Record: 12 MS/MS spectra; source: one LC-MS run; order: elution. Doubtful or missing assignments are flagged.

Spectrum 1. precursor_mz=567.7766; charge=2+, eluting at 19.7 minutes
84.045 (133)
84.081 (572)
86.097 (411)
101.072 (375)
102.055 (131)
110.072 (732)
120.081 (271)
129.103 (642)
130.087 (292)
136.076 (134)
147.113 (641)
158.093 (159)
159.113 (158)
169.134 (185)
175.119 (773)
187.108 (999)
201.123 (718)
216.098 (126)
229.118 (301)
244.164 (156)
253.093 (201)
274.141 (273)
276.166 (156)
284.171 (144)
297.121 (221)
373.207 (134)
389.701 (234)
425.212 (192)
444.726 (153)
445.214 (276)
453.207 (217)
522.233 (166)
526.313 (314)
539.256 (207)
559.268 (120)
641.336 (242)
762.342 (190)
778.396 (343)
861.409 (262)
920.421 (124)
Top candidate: SK[Carboxymethyl]VSEDFHK
Estimated probability: 60%
Fragment matches: imm(E-H2O) (84.05) | imm(K-NH3) (84.08) | imm(E) (102.06) | imm(H) (110.07) | imm(F) (120.08) | y1-H2O+ (129.10) | y1-NH3+ (130.09) | y1+ (147.11) | b2+ (274.14) | y2+ (284.17) | b3+ (373.21) | precursor-NH3++ (559.27) | y6+ (762.34) | y7+ (861.41)

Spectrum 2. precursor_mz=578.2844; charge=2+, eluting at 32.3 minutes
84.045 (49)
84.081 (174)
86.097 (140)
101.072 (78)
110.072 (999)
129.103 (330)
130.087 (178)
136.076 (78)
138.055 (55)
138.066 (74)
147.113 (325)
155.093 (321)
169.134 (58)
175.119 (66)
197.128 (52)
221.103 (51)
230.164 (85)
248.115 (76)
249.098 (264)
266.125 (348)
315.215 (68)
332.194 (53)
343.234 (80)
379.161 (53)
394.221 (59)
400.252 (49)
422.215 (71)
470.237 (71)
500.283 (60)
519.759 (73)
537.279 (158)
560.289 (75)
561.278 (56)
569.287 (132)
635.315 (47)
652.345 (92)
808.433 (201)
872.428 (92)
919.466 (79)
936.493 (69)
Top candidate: no reliable match

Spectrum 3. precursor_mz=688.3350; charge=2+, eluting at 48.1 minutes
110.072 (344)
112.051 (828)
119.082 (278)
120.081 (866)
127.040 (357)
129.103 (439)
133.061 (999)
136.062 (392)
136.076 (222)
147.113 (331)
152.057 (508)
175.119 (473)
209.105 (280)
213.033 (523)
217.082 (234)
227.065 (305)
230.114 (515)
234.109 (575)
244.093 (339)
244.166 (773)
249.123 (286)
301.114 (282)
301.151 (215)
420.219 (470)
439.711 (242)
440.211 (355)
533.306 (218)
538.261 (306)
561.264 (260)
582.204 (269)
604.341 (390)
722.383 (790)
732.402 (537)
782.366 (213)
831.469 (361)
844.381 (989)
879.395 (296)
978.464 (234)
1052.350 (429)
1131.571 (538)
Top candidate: QAAVSHSTGGVFTN
Estimated probability: 60%
Fragment matches: imm(H) (110.07) | imm(F) (120.08) | y1+ (133.06) | y2-NH3+ (217.08) | y2+ (234.11) | b10-H2O++ (439.71) | b5-NH3+ (440.21) | b8+ (782.37) | b10-NH3+ (879.40) | b11-NH3+ (978.46)

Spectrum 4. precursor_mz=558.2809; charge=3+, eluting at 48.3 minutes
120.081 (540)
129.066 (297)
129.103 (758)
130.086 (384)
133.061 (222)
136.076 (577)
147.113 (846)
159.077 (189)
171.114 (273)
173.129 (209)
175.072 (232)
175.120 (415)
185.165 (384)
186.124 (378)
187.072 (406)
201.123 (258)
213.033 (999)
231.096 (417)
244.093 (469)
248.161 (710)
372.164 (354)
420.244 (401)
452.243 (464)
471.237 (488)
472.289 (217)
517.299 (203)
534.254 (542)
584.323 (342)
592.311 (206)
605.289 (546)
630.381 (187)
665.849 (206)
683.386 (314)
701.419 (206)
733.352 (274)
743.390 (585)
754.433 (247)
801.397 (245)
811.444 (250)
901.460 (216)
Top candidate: YAHVIVAGEGAAGNN[Deamidated]TK
Estimated probability: 80%
Runners-up: YAHVIVAGEGAAGN[Deamidated]NTK (prob. 20%)
Same sequence; the site is what is uncertain.
Source protein: Peptidase M16 N-terminal domain-containing protein (ucr-2.2, Q22370)
Species: Caenorhabditis elegans
Fragment matches (best match): y1-H2O+ (129.10) | y1-NH3+ (130.09) | imm(Y) (136.08) | y1+ (147.11) | internal GEG (244.09) | y2+ (248.16) | b3+ (372.16) | b4+ (471.24) | y5+ (534.25) | b5+ (584.32) | y6+ (605.29) | b6+ (683.39) | y8+ (733.35) | b7+ (754.43) | b8+ (811.44)

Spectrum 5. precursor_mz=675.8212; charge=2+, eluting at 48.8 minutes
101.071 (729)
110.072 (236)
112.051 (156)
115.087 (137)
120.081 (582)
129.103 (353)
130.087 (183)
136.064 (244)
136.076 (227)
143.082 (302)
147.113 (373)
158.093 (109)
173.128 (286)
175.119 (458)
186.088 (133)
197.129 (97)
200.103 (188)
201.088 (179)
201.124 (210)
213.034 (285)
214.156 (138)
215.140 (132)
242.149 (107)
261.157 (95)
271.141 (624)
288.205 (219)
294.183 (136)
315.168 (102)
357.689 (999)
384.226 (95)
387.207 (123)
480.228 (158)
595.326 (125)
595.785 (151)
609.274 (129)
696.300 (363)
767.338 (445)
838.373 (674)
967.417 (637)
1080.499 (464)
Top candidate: AAQLEAASEAAM[Dioxidation]R
Estimated probability: 85%
Source protein: Endoplasmic reticulum transmembrane protein (4D656, G5EBI0)
Species: Caenorhabditis elegans
Fragment matches: imm(Q) (101.07) | a2+ (115.09) | b2+ (143.08) | y1-NH3+ (158.09) | y1+ (175.12) | internal AQ (200.10) | internal EA (201.09) | internal QL-CO (214.16) | internal QL (242.15) | b3+ (271.14) | b4+ (384.23) | y4+ (480.23) | y11-H2O++ (595.79) | y5+ (609.27) | y6+ (696.30) | y7+ (767.34) | y8+ (838.37) | y9+ (967.42) | y10+ (1080.50)

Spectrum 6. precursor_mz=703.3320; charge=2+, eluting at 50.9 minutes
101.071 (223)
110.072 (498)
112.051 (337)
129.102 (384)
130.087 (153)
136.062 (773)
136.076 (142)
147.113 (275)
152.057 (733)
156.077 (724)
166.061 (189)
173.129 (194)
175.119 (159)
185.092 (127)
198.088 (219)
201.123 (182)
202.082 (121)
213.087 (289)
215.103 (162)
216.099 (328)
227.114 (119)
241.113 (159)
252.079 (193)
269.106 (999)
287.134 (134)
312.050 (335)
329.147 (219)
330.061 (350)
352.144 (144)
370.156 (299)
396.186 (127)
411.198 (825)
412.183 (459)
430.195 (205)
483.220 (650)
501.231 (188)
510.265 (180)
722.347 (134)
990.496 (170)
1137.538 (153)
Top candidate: MHTINSPDVPSAH
Estimated probability: 99%
Source protein: Probable galaptin lec-8 (lec-8, Q09610)
Species: Caenorhabditis elegans
Fragment matches: imm(H) (110.07) | y1+ (156.08) | y2+ (227.11) | a2+ (241.11) | b2+ (269.11) | b3-H2O+ (352.14) | b3+ (370.16) | y8-H2O++ (396.19) | y4+ (411.20) | y5+ (510.27) | y7+ (722.35) | y11+ (1137.54)

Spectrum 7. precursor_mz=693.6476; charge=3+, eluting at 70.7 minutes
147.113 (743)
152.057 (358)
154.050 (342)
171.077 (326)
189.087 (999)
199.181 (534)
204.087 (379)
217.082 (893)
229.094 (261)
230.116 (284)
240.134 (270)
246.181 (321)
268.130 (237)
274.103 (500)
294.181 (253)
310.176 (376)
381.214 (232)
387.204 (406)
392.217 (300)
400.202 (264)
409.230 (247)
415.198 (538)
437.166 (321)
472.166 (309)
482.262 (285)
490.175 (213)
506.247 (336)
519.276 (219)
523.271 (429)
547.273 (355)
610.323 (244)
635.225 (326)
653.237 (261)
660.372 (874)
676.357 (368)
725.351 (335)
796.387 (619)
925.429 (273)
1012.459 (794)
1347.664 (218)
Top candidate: SESDAYIATQSEADQTAYK selected as M+1
Estimated probability: 99%
Source protein: Secreted protein (spig-1, Q19615)
Species: Caenorhabditis elegans
Fragment matches: y1+ (147.11) | a2+ (189.09) | b2+ (217.08) | internal TQ (230.12) | internal SDA (274.10) | y2+ (310.18) | y3+ (381.21) | internal SDAY (437.17) | b5-H2O+ (472.17) | y4+ (482.26) | b5+ (490.18) | y5+ (610.32) | b6-H2O+ (635.23) | b6+ (653.24) | y6+ (725.35) | y7+ (796.39) | y8+ (925.43) | y9+ (1012.46)

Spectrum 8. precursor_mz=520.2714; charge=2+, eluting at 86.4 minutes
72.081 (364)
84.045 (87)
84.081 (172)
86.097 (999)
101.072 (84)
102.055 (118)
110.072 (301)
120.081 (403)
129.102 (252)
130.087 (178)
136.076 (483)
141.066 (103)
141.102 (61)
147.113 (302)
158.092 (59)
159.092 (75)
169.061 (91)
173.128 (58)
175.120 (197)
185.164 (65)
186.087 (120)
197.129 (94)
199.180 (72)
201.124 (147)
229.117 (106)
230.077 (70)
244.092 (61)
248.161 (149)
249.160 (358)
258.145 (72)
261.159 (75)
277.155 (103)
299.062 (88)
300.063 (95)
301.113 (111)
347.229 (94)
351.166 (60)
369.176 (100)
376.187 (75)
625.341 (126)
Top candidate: ANDIFMVTK selected as M+1
Estimated probability: 99%
Source protein: Phorbol-ester/DAG-type domain-containing protein (citk-2, Q21025)
Species: Caenorhabditis elegans
Fragment matches: imm(V) (72.08) | imm(K-NH3) (84.08) | imm(L/I) (86.10) | imm(F) (120.08) | y1-H2O+ (129.10) | y1-NH3+ (130.09) | y1+ (147.11) | a2+ (158.09) | b2-NH3+ (169.06) | internal VT-CO (173.13) | b2+ (186.09) | internal VT (201.12) | internal DI (229.12) | internal ND (230.08) | y2+ (248.16) | internal IF (261.16) | b3+ (301.11) | y3+ (347.23) | internal DIF (376.19) | y5+ (625.34)

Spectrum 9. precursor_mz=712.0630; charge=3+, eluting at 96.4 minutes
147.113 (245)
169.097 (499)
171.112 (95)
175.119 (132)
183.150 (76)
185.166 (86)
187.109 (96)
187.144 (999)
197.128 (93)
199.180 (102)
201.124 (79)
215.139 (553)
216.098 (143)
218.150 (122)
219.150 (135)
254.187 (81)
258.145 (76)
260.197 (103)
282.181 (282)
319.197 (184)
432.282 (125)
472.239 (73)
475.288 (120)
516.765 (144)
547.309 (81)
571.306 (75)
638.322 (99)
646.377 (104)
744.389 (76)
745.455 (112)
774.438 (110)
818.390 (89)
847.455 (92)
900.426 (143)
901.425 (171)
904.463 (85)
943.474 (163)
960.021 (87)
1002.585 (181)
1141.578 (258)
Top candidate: TLVNTHTHQVSGIVVDITAK selected as M+1
Estimated probability: 99%
Source protein: Low-density lipoprotein receptor-related protein (lrp-1, Q04833)
Species: Caenorhabditis elegans
Fragment matches: y1+ (147.11) | internal VS-H2O (169.10) | internal GI (171.11) | internal VS (187.11) | a2+ (187.14) | b2-H2O+ (197.13) | y2-NH3+ (201.12) | b2+ (215.14) | internal NT (216.10) | y2+ (218.15) | internal SGI (258.15) | y3+ (319.20) | y4+ (432.28) | b9++ (516.77) | y5+ (547.31) | b12++ (638.32) | y6+ (646.38) | b8+ (904.46) | y18++ (960.02) | y10+ (1002.59)

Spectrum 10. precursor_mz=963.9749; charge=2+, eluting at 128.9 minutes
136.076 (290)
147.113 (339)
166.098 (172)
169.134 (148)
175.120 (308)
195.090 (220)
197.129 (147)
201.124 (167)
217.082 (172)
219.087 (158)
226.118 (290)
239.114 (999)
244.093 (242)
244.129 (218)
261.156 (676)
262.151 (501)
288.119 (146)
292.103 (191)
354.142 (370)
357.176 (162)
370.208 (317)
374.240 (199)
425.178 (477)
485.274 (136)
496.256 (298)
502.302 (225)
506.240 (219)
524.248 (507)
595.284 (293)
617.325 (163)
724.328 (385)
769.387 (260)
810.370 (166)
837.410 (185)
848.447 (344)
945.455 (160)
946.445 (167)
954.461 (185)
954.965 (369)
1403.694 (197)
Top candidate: unassigned

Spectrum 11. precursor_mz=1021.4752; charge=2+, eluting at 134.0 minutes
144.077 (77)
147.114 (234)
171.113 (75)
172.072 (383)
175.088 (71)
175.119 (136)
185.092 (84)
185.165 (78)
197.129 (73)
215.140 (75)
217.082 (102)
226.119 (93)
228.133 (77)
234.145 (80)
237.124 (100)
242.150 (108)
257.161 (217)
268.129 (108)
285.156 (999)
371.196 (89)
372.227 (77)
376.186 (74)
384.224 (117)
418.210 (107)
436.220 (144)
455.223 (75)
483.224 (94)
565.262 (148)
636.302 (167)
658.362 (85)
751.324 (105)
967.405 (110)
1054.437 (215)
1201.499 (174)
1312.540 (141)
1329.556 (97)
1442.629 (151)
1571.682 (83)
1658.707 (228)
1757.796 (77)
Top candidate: NGLVSEIQFSSEDAEW[Oxidation]SK
Estimated probability: 90%
Fragment matches: a2+ (144.08) | y1+ (147.11) | internal GL (171.11) | b2+ (172.07) | internal SE (217.08) | y2+ (234.15) | internal IQ (242.15) | a3+ (257.16) | b3-NH3+ (268.13) | b3+ (285.16) | internal EIQ (371.20) | b4+ (384.22) | y3-H2O+ (418.21) | y3+ (436.22) | y4+ (565.26) | y5+ (636.30) | y6+ (751.32) | y8+ (967.41) | y9+ (1054.44) | y10+ (1201.50) | y11-NH3+ (1312.54) | y11+ (1329.56) | y12+ (1442.63) | y13+ (1571.68) | y14+ (1658.71) | y15+ (1757.80)

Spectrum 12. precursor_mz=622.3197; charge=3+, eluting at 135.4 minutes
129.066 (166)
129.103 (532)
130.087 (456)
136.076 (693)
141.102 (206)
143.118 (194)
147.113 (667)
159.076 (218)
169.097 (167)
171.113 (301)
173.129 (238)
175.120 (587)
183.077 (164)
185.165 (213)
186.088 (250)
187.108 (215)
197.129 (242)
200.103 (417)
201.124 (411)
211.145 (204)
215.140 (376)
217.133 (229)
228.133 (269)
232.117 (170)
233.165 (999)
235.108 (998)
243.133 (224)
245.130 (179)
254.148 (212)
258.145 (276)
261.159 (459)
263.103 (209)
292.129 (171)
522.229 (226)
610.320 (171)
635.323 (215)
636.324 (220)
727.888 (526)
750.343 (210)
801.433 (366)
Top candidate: DFFGNNGIESLEIPRR selected as M+1
Estimated probability: 60%
Fragment matches: y1+ (175.12) | a2+ (235.11) | b2+ (263.10) | y13++ (727.89) | y14++ (801.43)

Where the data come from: Organisms in this study: Caenorhabditis elegans and Homo sapiens. Enzyme used for proteolysis: trypsin. The fragmentation method was HCD, and the measurements were made on Q Exactive HF.